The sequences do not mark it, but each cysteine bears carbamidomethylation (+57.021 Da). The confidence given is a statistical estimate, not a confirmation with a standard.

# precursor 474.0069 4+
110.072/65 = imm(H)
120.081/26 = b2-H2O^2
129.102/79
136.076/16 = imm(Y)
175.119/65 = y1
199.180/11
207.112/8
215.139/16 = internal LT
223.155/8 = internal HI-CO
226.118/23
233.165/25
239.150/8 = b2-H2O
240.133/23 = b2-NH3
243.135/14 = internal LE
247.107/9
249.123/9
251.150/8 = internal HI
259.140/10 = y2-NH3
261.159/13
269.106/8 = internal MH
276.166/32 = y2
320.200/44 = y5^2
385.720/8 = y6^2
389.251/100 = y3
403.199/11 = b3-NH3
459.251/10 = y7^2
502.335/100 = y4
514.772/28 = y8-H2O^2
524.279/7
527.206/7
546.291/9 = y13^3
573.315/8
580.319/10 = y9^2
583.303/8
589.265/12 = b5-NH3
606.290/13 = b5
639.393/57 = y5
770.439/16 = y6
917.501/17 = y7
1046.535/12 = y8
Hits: {"KQYADKLEFMHILTR": 0.99}
Theoretical neutral mass: 1891.9978 Da
Matched intensity: 78%
Organism: Homo sapiens

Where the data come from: In terms of species, the sample is from Homo sapiens. The fragments were produced by HCD.